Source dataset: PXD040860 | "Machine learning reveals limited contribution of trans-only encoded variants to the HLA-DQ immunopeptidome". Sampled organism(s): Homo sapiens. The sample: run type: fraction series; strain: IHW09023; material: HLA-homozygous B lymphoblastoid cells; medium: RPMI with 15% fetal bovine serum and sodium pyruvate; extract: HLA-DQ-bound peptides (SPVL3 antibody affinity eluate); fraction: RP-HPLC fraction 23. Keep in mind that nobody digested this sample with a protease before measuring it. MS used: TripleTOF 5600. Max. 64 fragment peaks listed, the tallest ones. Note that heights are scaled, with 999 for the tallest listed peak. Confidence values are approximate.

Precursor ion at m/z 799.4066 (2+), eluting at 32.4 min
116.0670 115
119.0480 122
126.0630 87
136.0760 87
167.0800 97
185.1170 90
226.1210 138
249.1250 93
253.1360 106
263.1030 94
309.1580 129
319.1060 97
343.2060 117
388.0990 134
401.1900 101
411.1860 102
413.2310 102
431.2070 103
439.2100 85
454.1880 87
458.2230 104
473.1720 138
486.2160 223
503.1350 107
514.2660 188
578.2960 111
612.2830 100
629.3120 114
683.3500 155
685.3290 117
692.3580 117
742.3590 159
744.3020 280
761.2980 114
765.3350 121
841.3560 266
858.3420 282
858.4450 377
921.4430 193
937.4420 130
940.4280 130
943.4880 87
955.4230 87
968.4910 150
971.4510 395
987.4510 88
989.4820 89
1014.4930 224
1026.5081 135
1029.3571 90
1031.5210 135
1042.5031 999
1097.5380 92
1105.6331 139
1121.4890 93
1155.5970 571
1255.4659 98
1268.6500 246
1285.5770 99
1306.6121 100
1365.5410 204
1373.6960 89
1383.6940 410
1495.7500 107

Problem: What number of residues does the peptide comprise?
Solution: The peptide has 14 residues.

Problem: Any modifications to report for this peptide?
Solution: Modifications to report: none.

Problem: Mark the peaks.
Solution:
116.0670	y1 +P
685.3290	y12++
514.2660	b4
629.3120	b5 +D
744.3020	b6 +D
858.3420	b7 +N
971.4510	b8 +I
486.2160	b8++
1042.5031	b9 +A
1155.5970	b10 +I
578.2960	b10++
1268.6500	b11 +I
1383.6940	b12 +D
692.3580	b12++
612.2830	b5-NH3
841.3560	b7-NH3
683.3500	b12-H2O++
1014.4930	a9

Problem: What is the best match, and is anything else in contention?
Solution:
* DIREDDNIAIIDVP (fairly confident, 90%)